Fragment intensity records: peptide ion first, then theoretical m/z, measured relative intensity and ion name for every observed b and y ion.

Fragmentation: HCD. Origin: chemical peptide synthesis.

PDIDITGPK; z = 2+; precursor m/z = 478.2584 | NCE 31
    peak(147.113, 2) y1
    peak(213.087, 49) b2
    peak(244.166, 13) y2
    peak(301.187, 22) y3
    peak(326.171, 4) b3
    peak(402.235, 20) y4
    peak(441.198, 10) b4
    peak(515.319, 19) y5
    peak(630.346, 39) y6
    peak(712.351, 1) b7
    peak(743.430, 55) y7
    peak(858.457, 100) y8

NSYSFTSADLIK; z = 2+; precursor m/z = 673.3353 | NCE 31
    peak(147.113, 27) y1
    peak(202.082, 51) b2
    peak(260.197, 18) y2
    peak(365.146, 40) b3
    peak(373.281, 14) y3
    peak(452.178, 14) b4
    peak(488.308, 11) y4
    peak(559.345, 10) y5
    peak(646.377, 28) y6
    peak(747.425, 95) y7
    peak(894.493, 71) y8
    peak(981.525, 100) y9
    peak(1144.589, 44) y10
    peak(1231.620, 4) y11

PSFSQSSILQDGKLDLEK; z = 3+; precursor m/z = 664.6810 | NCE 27
    peak(147.113, 19) y1
    peak(185.092, 45) b2
    peak(276.155, 7) y2
    peak(332.160, 10) b3
    peak(389.239, 19) y3
    peak(401.737, 16) y7^2
    peak(419.193, 7) b4
    peak(459.251, 6) y8^2
    peak(504.266, 8) y4
    peak(523.280, 9) y9^2
    peak(547.251, 8) b5
    peak(579.822, 26) y10^2
    peak(617.350, 13) y5
    peak(634.283, 5) b6
    peak(636.364, 7) y11^2
    peak(679.880, 14) y12^2
    peak(721.315, 15) b7
    peak(723.396, 41) y13^2
    peak(744.888, 2) b14^2
    peak(745.445, 3) y6
    peak(787.425, 23) y14^2
    peak(802.402, 21) b15^2
    peak(802.467, 16) y7
    peak(830.941, 70) y15^2
    peak(834.399, 20) b8
    peak(858.944, 2) b16^2
    peak(904.475, 94) y16^2
    peak(917.494, 31) y8
    peak(923.465, 5) b17^2
    peak(947.483, 7) b9
    peak(947.991, 100) y17^2
    peak(1045.552, 23) y9
    peak(1075.542, 2) b10
    peak(1158.636, 21) y10
    peak(1190.569, 5) b11
    peak(1271.721, 4) y11
    peak(1358.753, 4) y12
    peak(1445.785, 5) y13

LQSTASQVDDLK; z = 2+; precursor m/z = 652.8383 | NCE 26
    peak(147.113, 4) y1
    peak(242.150, 59) b2
    peak(260.197, 7) y2
    peak(329.182, 9) b3
    peak(375.224, 4) y3
    peak(490.251, 7) y4
    peak(501.267, 2) b5
    peak(532.267, 1) y10^2
    peak(589.319, 6) y5
    peak(596.296, 5) y11^2
    peak(717.378, 5) y6
    peak(804.410, 21) y7
    peak(875.447, 17) y8
    peak(976.495, 17) y9
    peak(1063.527, 100) y10

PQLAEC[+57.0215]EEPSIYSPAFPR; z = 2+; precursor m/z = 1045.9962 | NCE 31
    peak(175.119, 8) y1
    peak(226.119, 100) b2
    peak(272.172, 23) y2
    peak(339.203, 57) b3
    peak(410.240, 23) b4
    peak(419.240, 5) y3
    peak(490.277, 1) y4
    peak(539.282, 15) b5
    peak(587.330, 30) y5
    peak(674.362, 23) y6
    peak(699.313, 6) b6
    peak(828.356, 8) b7
    peak(837.425, 21) y7
    peak(950.509, 6) y8
    peak(957.398, 13) b8
    peak(1037.542, 10) y9
    peak(1134.594, 99) y10
    peak(1254.567, 1) b11
    peak(1263.637, 21) y11
    peak(1392.679, 16) y12
    peak(1552.710, 26) y13
    peak(1681.753, 19) y14
    peak(1752.790, 19) y15
    peak(1865.874, 14) y16

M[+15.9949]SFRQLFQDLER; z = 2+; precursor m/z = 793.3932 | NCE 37
    peak(175.119, 90) y1
    peak(235.075, 5) b2
    peak(304.162, 8) y2
    peak(382.143, 4) b3
    peak(417.246, 100) y3
    peak(532.273, 14) y4
    peak(538.244, 3) b4
    peak(585.274, 7) b9^2
    peak(602.825, 5) y9^2
    peak(660.331, 18) y5
    peak(676.359, 22) y10^2
    peak(719.875, 41) y11^2
    peak(779.387, 7) b6
    peak(807.400, 44) y6
    peak(920.484, 33) y7
    peak(926.455, 3) b7
    peak(1048.542, 38) y8
    peak(1169.541, 9) b9

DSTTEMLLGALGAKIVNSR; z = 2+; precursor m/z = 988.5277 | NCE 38
    peak(175.119, 12) y1
    peak(203.066, 7) b2
    peak(262.151, 7) y2
    peak(304.114, 3) b3
    peak(376.194, 13) y3
    peak(405.162, 4) b4
    peak(475.262, 16) y4
    peak(479.296, 3) y9^2
    peak(514.814, 2) y10^2
    peak(534.204, 20) b5
    peak(543.325, 7) y11^2
    peak(588.346, 14) y5
    peak(599.867, 7) y12^2
    peak(656.409, 3) y13^2
    peak(665.245, 11) b6
    peak(716.441, 11) y6
    peak(721.929, 2) y14^2
    peak(778.329, 5) b7
    peak(787.478, 9) y7
    peak(844.500, 49) y8
    peak(957.584, 30) y9
    peak(1028.621, 20) y10
    peak(1085.643, 100) y11
    peak(1198.727, 54) y12
    peak(1311.811, 18) y13
    peak(1442.851, 6) y14

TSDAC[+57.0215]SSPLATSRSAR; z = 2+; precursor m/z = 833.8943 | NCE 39
    peak(175.119, 56) y1
    peak(189.087, 19) b2
    peak(246.156, 12) y2
    peak(304.114, 72) b3
    peak(333.188, 20) y3
    peak(375.151, 26) b4
    peak(479.775, 33) y9^2
    peak(523.291, 15) y10^2
    peak(566.807, 11) y11^2
    peak(576.321, 7) y5
    peak(646.822, 11) y12^2
    peak(677.369, 10) y6
    peak(682.341, 100) y13^2
    peak(739.854, 8) y14^2
    peak(748.406, 6) y7
    peak(783.370, 8) y15^2
    peak(861.490, 3) y8
    peak(958.543, 18) y9
    peak(1045.575, 5) y10
    peak(1132.607, 8) y11
    peak(1292.638, 6) y12
    peak(1492.670, 4) b15